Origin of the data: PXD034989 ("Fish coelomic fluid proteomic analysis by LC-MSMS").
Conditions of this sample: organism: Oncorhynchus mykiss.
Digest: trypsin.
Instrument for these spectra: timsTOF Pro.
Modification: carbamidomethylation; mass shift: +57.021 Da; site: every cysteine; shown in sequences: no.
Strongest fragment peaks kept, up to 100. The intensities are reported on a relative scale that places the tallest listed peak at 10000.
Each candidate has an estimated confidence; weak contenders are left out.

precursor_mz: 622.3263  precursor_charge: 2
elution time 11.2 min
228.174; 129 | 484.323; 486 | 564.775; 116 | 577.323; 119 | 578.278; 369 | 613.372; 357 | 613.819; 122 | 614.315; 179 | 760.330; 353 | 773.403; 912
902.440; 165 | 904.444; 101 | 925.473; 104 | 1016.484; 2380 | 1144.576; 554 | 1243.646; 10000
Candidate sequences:
#1 VKNECEPVLR, 99%
Modified residues: only the fixed ones | Mass error: -0.8 ppm | Backbone bonds with an ion: 6 of 9 | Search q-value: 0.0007 | Observed mass: 1242.638 Da | Order not fixed by the main ion series: P7-R10
Labelled peaks: 228.17 is b2, 484.32 is y4, 613.37 is y5, 613.82 is prec-NH3++, 760.33 is b6, 773.40 is y6, 902.44 is y7, 1016.48 is y8, 1144.58 is y9, 1243.65 is prec